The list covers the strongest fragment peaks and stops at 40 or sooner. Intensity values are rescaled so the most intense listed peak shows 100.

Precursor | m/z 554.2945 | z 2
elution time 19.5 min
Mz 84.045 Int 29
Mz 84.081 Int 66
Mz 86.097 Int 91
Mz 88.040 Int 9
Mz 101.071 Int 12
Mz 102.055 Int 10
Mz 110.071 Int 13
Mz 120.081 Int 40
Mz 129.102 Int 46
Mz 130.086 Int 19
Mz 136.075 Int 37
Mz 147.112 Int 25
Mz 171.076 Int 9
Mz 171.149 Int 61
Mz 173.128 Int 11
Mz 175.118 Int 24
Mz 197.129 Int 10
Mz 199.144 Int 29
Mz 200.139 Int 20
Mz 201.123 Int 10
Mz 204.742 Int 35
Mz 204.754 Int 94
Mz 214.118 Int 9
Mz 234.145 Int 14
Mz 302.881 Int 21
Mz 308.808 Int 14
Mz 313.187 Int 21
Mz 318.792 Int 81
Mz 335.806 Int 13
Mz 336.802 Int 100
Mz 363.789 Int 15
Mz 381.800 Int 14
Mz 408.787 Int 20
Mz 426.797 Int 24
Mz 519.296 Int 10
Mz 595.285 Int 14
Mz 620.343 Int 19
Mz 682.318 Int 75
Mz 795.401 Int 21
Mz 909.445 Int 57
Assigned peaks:
* 86.097 = immonium L/I
* 171.149 = a2
* 175.118 = y1
* 199.144 = b2
* 313.187 = b3
* 595.285 = y5
* 682.318 = y6
* 795.401 = y7
* 909.445 = y8
Suggested sequence: VVNISSM[Dioxidation]LGR (confidence 85%)
Calculated mass: 1106.5754 Da
Error: -0.9 ppm
Explained intensity: 32%
Cleavages seen: 5 of 9
Protein match: D-beta-hydroxybutyrate dehydrogenase, mitochondrial (Bdh1, Q80XN0)
Position in protein: 190-199
Species: Mus musculus

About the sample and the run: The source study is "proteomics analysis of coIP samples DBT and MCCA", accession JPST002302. Source species: Mus musculus. Conditions of this sample: treatment: IgG control pull-down. Protein digestion was performed with trypsin. Spectra from Q Exactive, fragmentation method HCD.